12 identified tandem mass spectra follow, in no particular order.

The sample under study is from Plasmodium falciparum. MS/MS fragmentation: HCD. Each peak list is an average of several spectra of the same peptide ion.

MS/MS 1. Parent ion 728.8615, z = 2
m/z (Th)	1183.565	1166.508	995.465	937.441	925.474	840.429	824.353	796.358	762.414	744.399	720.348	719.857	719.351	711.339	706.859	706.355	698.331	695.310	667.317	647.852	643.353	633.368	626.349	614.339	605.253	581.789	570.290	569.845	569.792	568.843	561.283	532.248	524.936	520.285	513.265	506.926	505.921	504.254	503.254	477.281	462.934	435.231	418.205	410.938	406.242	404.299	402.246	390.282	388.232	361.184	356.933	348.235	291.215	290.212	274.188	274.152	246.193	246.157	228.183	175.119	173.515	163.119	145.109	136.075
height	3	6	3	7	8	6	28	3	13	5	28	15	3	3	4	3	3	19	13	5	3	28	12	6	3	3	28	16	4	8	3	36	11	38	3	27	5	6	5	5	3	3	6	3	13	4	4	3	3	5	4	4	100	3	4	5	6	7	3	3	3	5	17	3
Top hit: [iTRAQ4plex]-ESGNYEINDK[iTRAQ4plex] (99%)
Theoretical neutral mass: 1455.7085 Da; Cleavages seen: 9 of 9; Order not fixed by the main ion series: none
Marked peaks:
y1	291.215
y2	406.242
y3	520.285
y4	633.368
y5	762.414
y6	925.474
y9	1183.565
b1	274.152
b2	361.184
b3	418.205
b4	532.248
b5	695.310
b6	824.353
b7	937.441
b9	1166.508
y1-NH3	274.188
y2-H2O	388.232
y3-NH3	503.254
y5-H2O	744.399
a1	246.157
a4	504.254
a5	667.317
a6	796.358
p-H2O²⁺	719.857
p-NH3²⁺	720.348
immonium Y	136.075
tag ion	145.109

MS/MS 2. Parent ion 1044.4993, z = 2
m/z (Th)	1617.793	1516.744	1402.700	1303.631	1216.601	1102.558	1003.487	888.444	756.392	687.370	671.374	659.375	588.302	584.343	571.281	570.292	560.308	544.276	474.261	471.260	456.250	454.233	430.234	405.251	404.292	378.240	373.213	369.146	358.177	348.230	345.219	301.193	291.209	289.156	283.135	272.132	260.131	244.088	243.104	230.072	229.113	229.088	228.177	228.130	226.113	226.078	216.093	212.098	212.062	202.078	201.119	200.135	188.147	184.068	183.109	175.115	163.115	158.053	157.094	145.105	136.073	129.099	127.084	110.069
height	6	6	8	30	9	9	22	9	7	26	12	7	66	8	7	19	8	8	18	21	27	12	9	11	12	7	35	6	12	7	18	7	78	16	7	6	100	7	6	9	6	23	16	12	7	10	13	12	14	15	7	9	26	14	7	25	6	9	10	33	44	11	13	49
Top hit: [iTRAQ4plex]-DITNVSNVSNMSILS[Phospho]NR (99%)
Theoretical neutral mass: 2086.9840 Da; Cleavages seen: 8 of 16; Order not fixed by the main ion series: S6-N7, V8-S15
Marked peaks:
y1	175.115
y2	289.156
b1	260.131
b2	373.213
b3	474.261
b4	588.302
b5	687.370
b7	888.444
y2-NH3	272.132
y3-H3PO4	358.177
y4-H3PO4	471.260
y5-H3PO4	584.343
y6-H3PO4	671.374
y9-H3PO4	1003.487
y10-H3PO4	1102.558
y11-H3PO4	1216.601
y12-H3PO4	1303.631
y13-H3PO4	1402.700
y14-H3PO4	1516.744
y15-H3PO4	1617.793
b3-H2O	456.250
b4-H2O	570.292
b4-NH3	571.281
b6-H2O	756.392
a2	345.219
a4	560.308
a5	659.375
int. SI-H2O	183.109
int. SN-H2O	184.068
int. SI	201.119
int. SN	202.078
int. TN	216.093
tag ion	145.105

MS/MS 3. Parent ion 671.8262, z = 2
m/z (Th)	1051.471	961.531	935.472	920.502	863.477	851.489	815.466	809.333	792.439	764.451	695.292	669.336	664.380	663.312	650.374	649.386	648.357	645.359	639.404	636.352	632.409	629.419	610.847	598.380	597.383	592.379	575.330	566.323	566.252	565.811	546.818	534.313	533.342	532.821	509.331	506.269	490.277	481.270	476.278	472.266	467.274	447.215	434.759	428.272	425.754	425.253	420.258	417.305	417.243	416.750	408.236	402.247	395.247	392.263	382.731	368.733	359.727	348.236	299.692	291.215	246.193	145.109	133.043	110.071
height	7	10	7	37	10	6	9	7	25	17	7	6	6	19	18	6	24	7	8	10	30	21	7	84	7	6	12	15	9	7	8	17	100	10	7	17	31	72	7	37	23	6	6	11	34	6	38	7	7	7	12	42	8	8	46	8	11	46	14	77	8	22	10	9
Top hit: [iTRAQ4plex]-FC[Carbamidomethyl]NENWGK[iTRAQ4plex] (99%)
Theoretical neutral mass: 1341.6379 Da; Cleavages seen: 6 of 7; Order not fixed by the main ion series: C2-N3
Marked peaks:
y1	291.215
y2	348.236
y3	534.313
y4	648.357
y7	1051.471
b3	566.252
b4	695.292
b5	809.333
p-NH3²⁺	663.312
immonium C(cam)	133.043
tag ion	145.109

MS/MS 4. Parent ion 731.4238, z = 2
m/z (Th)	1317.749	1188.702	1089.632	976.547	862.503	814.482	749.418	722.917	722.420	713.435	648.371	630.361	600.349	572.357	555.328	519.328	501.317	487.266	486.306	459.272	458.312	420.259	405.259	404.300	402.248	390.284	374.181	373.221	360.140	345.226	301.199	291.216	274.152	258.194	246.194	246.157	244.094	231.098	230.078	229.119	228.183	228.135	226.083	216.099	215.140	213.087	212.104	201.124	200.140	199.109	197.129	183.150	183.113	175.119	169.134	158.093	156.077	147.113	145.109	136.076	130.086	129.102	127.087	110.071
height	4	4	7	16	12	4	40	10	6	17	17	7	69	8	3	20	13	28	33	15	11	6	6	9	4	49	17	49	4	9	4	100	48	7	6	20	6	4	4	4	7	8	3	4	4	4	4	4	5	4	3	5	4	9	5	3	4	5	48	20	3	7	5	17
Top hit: [iTRAQ4plex]-EVLNITEEVK[iTRAQ4plex] (99%)
Theoretical neutral mass: 1460.8330 Da; Cleavages seen: 9 of 9; Order not fixed by the main ion series: none
Marked peaks:
y1	291.216
y2	390.284
y3	519.328
y4	648.371
y5	749.418
y6	862.503
y7	976.547
y8	1089.632
y9	1188.702
b1	274.152
b2	373.221
b3	486.306
b4	600.349
b5	713.435
b6	814.482
y3-H2O	501.317
y4-H2O	630.361
a1	246.157
a2	345.226
a3	458.312
a4	572.357
p-H2O²⁺	722.420
p-NH3²⁺	722.917
int. IT-H2O	197.129
int. LN-CO	200.140
int. EV-CO	201.124
int. TE-H2O	213.087
int. IT	215.140
int. LN	228.135
int. EV	229.119
int. TE	231.098
int. TEE	360.140
tag ion	145.109

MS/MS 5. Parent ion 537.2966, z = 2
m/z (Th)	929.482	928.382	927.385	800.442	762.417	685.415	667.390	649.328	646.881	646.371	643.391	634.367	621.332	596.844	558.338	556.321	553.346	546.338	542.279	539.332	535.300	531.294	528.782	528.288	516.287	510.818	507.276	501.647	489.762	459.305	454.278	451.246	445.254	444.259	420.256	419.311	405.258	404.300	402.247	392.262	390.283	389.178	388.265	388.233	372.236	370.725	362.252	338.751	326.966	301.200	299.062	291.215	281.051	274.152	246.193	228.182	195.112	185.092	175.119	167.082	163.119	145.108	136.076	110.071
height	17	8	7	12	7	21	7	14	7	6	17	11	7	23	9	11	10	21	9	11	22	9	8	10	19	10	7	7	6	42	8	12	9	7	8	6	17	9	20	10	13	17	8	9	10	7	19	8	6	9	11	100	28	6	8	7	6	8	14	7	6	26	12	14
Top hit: [iTRAQ4plex]-EDFLIHR (90%)
Theoretical neutral mass: 1072.5787 Da; Cleavages seen: 5 of 6; Order not fixed by the main ion series: F3-L4
Marked peaks:
y1	175.119
y5	685.415
y6	800.442
b1	274.152
b2	389.178
b4	649.328
b5	762.417
a4	621.332
p-H2O²⁺	528.288
p-NH3²⁺	528.782
immonium H	110.071
tag ion	145.108

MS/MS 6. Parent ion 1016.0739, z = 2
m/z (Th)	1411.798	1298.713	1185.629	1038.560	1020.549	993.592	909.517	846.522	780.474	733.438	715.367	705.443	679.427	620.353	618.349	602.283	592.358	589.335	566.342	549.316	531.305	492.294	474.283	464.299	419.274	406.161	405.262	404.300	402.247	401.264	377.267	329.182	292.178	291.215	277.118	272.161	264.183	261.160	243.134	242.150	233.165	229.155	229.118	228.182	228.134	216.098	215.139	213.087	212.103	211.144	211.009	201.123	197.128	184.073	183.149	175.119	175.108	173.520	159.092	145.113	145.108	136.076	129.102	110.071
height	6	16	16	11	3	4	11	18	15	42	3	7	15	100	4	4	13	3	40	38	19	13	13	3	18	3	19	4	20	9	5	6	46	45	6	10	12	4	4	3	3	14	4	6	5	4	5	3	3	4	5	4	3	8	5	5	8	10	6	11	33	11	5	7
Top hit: [iTRAQ4plex]-FISGAILFEETLFQK[iTRAQ4plex] (99%)
Theoretical neutral mass: 2030.1332 Da; Cleavages seen: 14 of 14; Order not fixed by the main ion series: none
Marked peaks:
y1	291.215
y2	419.274
y3	566.342
y4	679.427
y5	780.474
y6	909.517
y7	1038.560
y8	1185.629
y9	1298.713
y10	1411.798
b1	292.178
b2	405.262
b3	492.294
b4	549.316
b5	620.353
b6	733.438
b7	846.522
b8	993.592
y2-H2O	401.264
y2-NH3	402.247
y7-H2O	1020.549
b3-H2O	474.283
b4-H2O	531.305
a1	264.183
a2	377.267
a3	464.299
a5	592.358
a6	705.443
int. TL-H2O	197.128
int. IS	201.123
int. TL	215.139
int. SGA	216.098
int. LF-CO	233.165
int. GAI	242.150
int. LF	261.160
int. FE	277.118
int. ISGA	329.182
int. FEE	406.161
tag ion	145.108

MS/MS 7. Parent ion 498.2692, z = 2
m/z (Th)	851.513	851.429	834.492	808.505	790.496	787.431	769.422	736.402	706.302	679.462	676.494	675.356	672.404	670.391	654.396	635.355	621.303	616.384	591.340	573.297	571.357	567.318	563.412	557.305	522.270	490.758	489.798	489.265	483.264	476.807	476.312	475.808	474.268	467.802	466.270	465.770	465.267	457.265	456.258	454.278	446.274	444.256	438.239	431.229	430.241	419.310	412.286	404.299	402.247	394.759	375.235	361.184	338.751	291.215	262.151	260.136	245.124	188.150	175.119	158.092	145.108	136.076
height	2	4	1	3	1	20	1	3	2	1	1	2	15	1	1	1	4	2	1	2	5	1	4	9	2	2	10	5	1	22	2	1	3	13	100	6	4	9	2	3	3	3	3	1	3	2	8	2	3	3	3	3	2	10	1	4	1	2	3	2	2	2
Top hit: [iTRAQ4plex]-DTLM[Oxidation]ISR (90%)
Theoretical neutral mass: 994.5239 Da; Cleavages seen: 6 of 6; Order not fixed by the main ion series: none
Marked peaks:
y1	175.119
y2	262.151
y3	375.235
y4	522.270
y5	635.355
y6	736.402
b1	260.136
b2	361.184
b3	474.268
b4	621.303
y1-NH3	158.092
y2-NH3	245.124
y5-CH4SO	571.357
y6-CH4SO	672.404
b3-H2O	456.258
b4-CH4SO	557.305
b5-CH4SO	670.391
a3	446.274
p-CH4SO²⁺	466.270
p-H2O²⁺	489.265
tag ion	145.108

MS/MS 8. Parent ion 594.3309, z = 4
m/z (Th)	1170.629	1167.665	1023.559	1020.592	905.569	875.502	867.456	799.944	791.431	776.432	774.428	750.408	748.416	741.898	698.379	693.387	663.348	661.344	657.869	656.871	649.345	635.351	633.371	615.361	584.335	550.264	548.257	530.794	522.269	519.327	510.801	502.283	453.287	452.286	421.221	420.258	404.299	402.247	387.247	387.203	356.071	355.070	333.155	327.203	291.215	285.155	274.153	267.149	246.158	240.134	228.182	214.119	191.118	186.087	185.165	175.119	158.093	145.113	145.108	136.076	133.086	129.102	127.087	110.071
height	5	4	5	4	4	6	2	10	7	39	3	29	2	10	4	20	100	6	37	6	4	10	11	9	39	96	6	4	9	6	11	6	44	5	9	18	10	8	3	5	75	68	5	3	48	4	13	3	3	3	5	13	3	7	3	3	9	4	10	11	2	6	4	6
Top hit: [iTRAQ4plex]-EFEIIVNAFFDK[iTRAQ4plex]NVEK[iTRAQ4plex] (99%)
Theoretical neutral mass: 2373.2946 Da; Cleavages seen: 15 of 15; Order not fixed by the main ion series: none
Marked peaks:
y1	291.215
y2	420.258
y3	519.327
y4	633.371
y5	905.569
y5²⁺	453.287
y6	1020.592
y6²⁺	510.801
y7	1167.665
y7²⁺	584.335
y8²⁺	657.869
y9²⁺	693.387
y10²⁺	750.408
y11²⁺	799.944
b1	274.153
b2	421.221
b3	550.264
b4	663.348
b5	776.432
b6	875.502
y2-H2O	402.247
y4-H2O	615.361
y10-NH3²⁺	741.898
y11-NH3²⁺	791.431
a1	246.158
a3	522.269
a4	635.351
int. NA-CO	158.093
int. NA	186.087
int. VN	214.119
int. VNA	285.155
int. IVN	327.203
int. NAF	333.155
int. K[iTRAQ4plex]N	387.247
int. FDK[iTRAQ4plex]N	649.345
tag ion	145.108

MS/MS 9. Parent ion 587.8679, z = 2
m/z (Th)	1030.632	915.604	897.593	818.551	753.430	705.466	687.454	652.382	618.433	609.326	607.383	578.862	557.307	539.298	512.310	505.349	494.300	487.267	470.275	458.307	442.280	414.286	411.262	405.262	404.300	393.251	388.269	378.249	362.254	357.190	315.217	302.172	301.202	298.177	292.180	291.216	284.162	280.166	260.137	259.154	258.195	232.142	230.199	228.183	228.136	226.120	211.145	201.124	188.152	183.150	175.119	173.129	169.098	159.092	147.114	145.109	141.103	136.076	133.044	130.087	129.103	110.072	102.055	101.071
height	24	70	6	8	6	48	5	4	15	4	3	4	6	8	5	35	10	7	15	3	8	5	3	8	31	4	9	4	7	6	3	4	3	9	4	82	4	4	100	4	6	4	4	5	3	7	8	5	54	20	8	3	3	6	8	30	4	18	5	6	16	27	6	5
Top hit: [iTRAQ4plex]-DPISLTIK[iTRAQ4plex] (99%)
Theoretical neutral mass: 1173.7213 Da; Cleavages seen: 7 of 7; Order not fixed by the main ion series: none
Marked peaks:
y1	291.216
y2	404.300
y3	505.349
y4	618.433
y5	705.466
y6	818.551
y7	915.604
y7²⁺	458.307
b1	260.137
b2	357.190
b3	470.275
b4	557.307
y5-H2O	687.454
y7-H2O	897.593
b4-H2O	539.298
b5-H2O	652.382
b6-H2O	753.430
a1	232.142
a3	442.280
p-H2O²⁺	578.862
int. IS-CO	173.129
int. PI-CO	183.150
int. IS	201.124
int. PI	211.145
int. PIS-H2O	280.166
int. SLT-H2O	284.162
int. PIS	298.177
int. SLT	302.172
int. PISL	411.262
int. PISLT	512.310
tag ion	145.109

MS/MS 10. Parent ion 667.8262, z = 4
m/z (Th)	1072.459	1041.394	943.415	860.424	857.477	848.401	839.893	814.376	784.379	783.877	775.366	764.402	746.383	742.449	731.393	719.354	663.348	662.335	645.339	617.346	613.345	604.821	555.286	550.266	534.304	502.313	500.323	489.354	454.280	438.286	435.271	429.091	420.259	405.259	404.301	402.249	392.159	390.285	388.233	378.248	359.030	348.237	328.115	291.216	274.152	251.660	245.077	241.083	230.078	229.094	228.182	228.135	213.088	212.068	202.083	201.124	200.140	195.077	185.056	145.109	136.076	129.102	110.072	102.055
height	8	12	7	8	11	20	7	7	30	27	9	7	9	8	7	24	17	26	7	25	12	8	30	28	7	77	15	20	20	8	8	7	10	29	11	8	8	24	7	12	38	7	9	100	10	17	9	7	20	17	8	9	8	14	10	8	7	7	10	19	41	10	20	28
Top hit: [iTRAQ4plex]-EILLEDHDVDNEEINDEPNK[iTRAQ4plex] (99%)
Theoretical neutral mass: 2667.2755 Da; Cleavages seen: 15 of 19; Order not fixed by the main ion series: L4-E5, H7-D8, D16-E17
Marked peaks:
y1	291.216
y2	405.259
y3	502.313
y3²⁺	251.660
y5	746.383
y6	860.424
b1	274.152
b3	500.323
b5	742.449
b6	857.477
b8²⁺	555.286
b9²⁺	604.821
b10²⁺	662.335
b11²⁺	719.354
b12²⁺	783.877
b13²⁺	848.401
y2-NH3	388.233
y4-H2O	613.345
b12-NH3²⁺	775.366
b13-NH3²⁺	839.893
int. IN-CO	200.140
int. DN-CO	202.083
int. IN	228.135
int. DN	230.078
int. ED	245.077
immonium E	102.055
immonium H	110.072
tag ion	145.109
b12²⁺ iso1	784.379

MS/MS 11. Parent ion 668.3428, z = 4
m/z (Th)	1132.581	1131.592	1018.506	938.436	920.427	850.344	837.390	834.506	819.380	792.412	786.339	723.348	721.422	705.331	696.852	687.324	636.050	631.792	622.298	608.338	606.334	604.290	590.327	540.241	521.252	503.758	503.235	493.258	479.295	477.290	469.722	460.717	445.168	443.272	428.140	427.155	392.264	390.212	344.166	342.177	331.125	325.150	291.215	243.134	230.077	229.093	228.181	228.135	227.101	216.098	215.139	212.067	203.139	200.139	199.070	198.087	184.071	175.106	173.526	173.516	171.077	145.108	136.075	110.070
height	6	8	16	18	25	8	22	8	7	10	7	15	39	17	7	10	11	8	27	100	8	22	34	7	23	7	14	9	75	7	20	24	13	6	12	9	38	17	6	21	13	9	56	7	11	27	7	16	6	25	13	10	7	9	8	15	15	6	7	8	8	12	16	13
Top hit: [iTRAQ4plex]-ASSMTTNTINNLNTNDLIESTK[iTRAQ4plex] (99%)
Theoretical neutral mass: 2669.3422 Da; Cleavages seen: 12 of 21; Order not fixed by the main ion series: A1-S3, I9-D16
Marked peaks:
y1	291.215
y2	392.264
y3	479.295
y4	608.338
y5	721.422
y6	834.506
b3	390.212
b4	521.252
b5	622.298
b6	723.348
b7	837.390
b8	938.436
y4-H2O	590.327
b5-H2O	604.290
b6-H2O	705.331
b7-H2O	819.380
b8-H2O	920.427
a4	493.258
int. TN-H2O	198.087
int. IN-CO	200.139
int. TI	215.139
int. TN	216.098
int. IN	228.135
int. NN	229.093
int. ND	230.077
int. IE	243.134
int. TND	331.125
int. INN	342.177
int. NTND	445.168
tag ion	145.108

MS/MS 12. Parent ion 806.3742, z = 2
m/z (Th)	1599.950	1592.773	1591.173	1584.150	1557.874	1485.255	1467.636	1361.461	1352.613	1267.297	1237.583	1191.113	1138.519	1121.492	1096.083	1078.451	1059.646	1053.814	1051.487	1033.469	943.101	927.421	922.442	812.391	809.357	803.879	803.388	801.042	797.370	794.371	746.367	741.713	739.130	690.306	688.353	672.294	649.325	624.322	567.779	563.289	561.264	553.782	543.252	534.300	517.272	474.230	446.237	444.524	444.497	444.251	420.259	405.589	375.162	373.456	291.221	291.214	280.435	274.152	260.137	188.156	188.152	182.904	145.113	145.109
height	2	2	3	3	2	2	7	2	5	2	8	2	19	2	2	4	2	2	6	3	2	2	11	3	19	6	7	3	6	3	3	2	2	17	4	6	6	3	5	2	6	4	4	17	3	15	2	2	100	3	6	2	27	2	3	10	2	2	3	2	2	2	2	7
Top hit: [iTRAQ4plex]-DDVSEIC[Carbamidomethyl]DNEK[iTRAQ4plex] (99%)
Theoretical neutral mass: 1610.7338 Da; Cleavages seen: 10 of 10; Order not fixed by the main ion series: none
Marked peaks:
y1	291.214
y2	420.259
y3	534.300
y4	649.325
y5	809.357
y6	922.442
y7	1051.487
y8	1138.519
y9	1237.583
y10	1352.613
b1	260.137
b2	375.162
b3	474.230
b4	561.264
b5	690.306
b6	803.388
b8	1078.451
y3-NH3	517.272
y7-H2O	1033.469
y8-NH3	1121.492
b4-H2O	543.252
b5-H2O	672.294
a3	446.237
p-H2O²⁺	797.370
tag ion	145.109